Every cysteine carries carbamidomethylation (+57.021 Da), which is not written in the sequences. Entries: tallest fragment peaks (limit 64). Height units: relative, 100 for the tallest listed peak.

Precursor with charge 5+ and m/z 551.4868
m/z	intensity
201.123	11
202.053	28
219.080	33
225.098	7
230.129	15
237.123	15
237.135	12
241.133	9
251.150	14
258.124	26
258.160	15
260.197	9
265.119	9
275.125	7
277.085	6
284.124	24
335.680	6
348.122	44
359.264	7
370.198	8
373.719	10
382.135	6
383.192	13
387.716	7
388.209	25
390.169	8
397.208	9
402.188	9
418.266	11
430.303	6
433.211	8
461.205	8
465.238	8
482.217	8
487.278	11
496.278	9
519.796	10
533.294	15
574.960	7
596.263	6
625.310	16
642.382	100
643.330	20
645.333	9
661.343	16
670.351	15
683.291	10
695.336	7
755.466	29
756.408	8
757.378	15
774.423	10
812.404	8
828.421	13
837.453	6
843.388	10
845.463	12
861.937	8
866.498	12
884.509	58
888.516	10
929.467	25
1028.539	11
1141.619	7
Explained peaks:
260.197: y(2) +IK
418.266: y(4) +AS
533.294: y(5) +D
670.351: y(6) +H
335.680: y(6)++
757.378: y(7) +S
828.421: y(8) +A
929.467: y(9) +T
465.238: y(9)++
1028.539: y(10) +V
1141.619: y(11) +L
812.404: y(15)++
861.937: y(16)++ +V
574.960: y(16)+++
251.150: b(2) +LH
388.209: b(3) +H
487.278: b(4) +V
661.343: b(6) +SS
774.423: b(7) +L
387.716: b(7)++
845.463: b(8) +A
201.123: y(4)-NH3++
370.198: b(3)-H2O
643.330: b(6)-H2O
756.408: b(7)-H2O
382.135: internal DEH
Interpretation: LHHVSSLAWVDEHTLVTASHDASIK 99%
Chemical formula: C122H189N35O38 | Calculated mass: 2752.3933 Da | Precursor error: +1.6 ppm | Intensity explained: 33% | Bonds covered: 17 of 24 | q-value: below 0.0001 | Protein: WD repeat-containing protein 1 (WDR1, E6ZG03) | Protein positions: 582-606 | Neutral mass: 2752.398 Da | Order not fixed by the main ion series: L1-H2, D11-T14, A22-S23, I24-K25
Likely also present: AM[+15.9949]ELPADVIK [z=2] - b(2) 219.080, b(3) 348.122, y(3) 359.264, b(4) 461.205, y(6) 642.382, y(7) 755.466, b(8) 843.388, y(8) 884.509

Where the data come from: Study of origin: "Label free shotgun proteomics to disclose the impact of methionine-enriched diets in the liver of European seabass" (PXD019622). The biological material was derived from Dicentrarchus labrax. Sample details: material: liver; time: 85 days of feeding. The peptides come from proteins digested with trypsin. Mass spectrometer used: Q Exactive.